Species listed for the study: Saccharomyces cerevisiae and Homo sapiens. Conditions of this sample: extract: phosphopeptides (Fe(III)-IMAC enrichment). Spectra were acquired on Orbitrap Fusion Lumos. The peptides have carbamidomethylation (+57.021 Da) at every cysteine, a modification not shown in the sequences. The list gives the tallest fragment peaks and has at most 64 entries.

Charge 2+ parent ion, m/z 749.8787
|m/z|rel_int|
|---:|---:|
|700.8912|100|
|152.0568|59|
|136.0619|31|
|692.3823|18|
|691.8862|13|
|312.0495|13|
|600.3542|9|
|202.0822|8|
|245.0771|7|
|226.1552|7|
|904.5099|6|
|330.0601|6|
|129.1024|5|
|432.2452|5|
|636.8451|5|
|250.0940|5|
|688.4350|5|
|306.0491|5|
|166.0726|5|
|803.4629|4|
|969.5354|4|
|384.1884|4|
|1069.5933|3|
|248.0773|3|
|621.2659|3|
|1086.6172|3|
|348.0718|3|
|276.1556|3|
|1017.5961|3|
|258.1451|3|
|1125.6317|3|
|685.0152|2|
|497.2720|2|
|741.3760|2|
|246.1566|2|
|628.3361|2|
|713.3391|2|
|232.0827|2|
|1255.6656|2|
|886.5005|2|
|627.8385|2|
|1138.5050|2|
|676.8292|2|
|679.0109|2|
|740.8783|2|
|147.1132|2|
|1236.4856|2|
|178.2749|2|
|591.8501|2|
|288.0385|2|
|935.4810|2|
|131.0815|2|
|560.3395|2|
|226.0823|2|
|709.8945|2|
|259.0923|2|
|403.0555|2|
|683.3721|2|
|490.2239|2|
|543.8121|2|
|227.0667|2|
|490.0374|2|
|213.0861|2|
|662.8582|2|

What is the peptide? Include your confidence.
SNLS[Phospho]LTDKKGVEK
Posterior probability: 0.99

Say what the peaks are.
{"129.1024": "y1-H2O+", "147.1132": "y1+", "202.0822": "b2+", "258.1451": "y2-H2O+", "276.1556": "y2+", "384.1884": "b4-H3PO4+", "432.2452": "y4+", "497.2720": "b5-H3PO4+", "543.8121": "y10-H3PO4++", "560.3395": "y5+", "600.3542": "y11-H3PO4++", "627.8385": "b12-H3PO4++", "628.3361": "b12-H3PO4++ iso1", "676.8292": "b12++", "688.4350": "y6+", "700.8912": "precursor-H3PO4++", "740.8783": "precursor-H2O++", "741.3760": "precursor-H2O++ iso1", "803.4629": "y7+", "886.5005": "y8-H2O+", "904.5099": "y8+", "969.5354": "b9-H3PO4+", "1017.5961": "y9+", "1086.6172": "y10-H3PO4+", "1125.6317": "b11-H3PO4+"}